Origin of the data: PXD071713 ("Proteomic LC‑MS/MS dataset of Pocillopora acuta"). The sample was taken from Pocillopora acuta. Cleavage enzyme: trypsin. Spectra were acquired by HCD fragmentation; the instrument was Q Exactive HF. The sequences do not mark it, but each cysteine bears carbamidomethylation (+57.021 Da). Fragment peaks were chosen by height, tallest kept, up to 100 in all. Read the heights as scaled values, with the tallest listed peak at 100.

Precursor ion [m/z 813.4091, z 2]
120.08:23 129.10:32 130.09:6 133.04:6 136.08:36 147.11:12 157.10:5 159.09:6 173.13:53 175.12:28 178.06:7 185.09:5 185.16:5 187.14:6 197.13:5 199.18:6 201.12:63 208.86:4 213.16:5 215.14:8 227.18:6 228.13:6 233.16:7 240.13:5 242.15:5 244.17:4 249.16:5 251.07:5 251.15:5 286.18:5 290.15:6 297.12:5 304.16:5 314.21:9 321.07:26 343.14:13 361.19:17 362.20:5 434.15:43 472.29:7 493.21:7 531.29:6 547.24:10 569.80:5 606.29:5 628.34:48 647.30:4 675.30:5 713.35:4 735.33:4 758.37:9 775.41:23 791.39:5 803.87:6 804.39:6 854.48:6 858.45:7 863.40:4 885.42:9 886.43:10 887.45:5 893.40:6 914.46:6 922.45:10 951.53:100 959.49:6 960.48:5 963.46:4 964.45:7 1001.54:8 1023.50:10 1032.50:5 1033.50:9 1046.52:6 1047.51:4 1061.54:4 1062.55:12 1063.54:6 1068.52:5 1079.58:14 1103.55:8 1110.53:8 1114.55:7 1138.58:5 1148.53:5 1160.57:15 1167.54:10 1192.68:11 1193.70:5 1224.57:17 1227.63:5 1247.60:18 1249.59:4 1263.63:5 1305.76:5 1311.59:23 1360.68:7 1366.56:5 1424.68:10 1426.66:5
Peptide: CCLLQPGPVETPVR
Confidence in the match: 99%
Also possible: none in contention
Mods: only the fixed ones
Calculated monoisotopic mass: 1624.8065 Da
Intensity explained: 26%
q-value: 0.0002
Residues the ladder does not order: G7-E10, T11-V13
Ion assignments: 951.53 = y9, 434.15 = b3, 175.12 = y1, 321.07 = b2, 1079.58 = y10, 1062.55 = y10-NH3, 1192.68 = y11, 547.24 = b4, 472.29 = y4, 531.29 = y10-H2O++, 133.04 = a1, 854.48 = y8, 675.30 = b5, 1305.76 = y12, 647.30 = a5